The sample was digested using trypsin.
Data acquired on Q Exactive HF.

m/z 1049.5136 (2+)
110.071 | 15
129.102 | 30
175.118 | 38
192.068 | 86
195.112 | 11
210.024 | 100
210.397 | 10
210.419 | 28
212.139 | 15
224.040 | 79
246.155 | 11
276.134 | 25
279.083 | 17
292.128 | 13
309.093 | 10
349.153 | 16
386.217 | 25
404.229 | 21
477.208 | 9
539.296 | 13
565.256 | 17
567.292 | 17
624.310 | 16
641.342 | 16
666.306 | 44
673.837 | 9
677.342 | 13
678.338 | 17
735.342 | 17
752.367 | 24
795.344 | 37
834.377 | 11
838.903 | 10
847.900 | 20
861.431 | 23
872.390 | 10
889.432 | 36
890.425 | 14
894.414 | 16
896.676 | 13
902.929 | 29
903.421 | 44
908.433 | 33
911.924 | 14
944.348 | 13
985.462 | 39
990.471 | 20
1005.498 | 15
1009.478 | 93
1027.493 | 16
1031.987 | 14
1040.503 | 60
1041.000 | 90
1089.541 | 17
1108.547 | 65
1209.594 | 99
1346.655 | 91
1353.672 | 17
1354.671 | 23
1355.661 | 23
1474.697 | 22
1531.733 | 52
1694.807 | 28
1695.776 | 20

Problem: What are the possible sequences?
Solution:
1) KFQYGQHTVTIETGMMAR: 99%

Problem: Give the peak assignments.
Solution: 175.118 y(1) | 246.155 y(2) | 565.256 y(5) | 666.306 y(6) | 795.344 y(7) | 908.433 y(8) | 1009.478 y(9) | 1108.547 y(10) | 1209.594 y(11) | 1346.655 y(12) | 673.837 y(12)^2 | 1474.697 y(13) | 1531.733 y(14) | 1694.807 y(15) | 847.900 y(15)^2 | 911.924 y(16)^2 | 985.462 y(17)^2 | 404.229 b(3) | 567.292 b(4) | 624.310 b(5) | 752.367 b(6) | 889.432 b(7) | 990.471 b(8) | 1089.541 b(9) | 861.431 b(15)^2 | 890.425 y(8)-H2O | 838.903 y(15)-H2O^2 | 902.929 y(16)-H2O^2 | 903.421 y(16)-NH3^2 | 386.217 b(3)-H2O | 735.342 b(6)-NH3 | 872.390 b(7)-NH3 | 539.296 a(4) | 1040.503 precursor-H2O^2 | 1041.000 precursor-NH3^2 | 276.134 int(FQ) | 292.128 int(QY) | 349.153 int(QYG) | 477.208 int(QYGQ) | 110.071 immonium H

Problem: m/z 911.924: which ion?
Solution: At m/z 911.924 the ion is y(16)^2, which denotes the last 16 residues (QYGQHTVTIETGMMAR), charge 2+.

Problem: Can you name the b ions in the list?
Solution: b3, b4, b5, b6, b7, b8, b9 and b15.

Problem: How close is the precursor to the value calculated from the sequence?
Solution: With a calculated m/z of 1049.5141, the error comes to -0.4 ppm.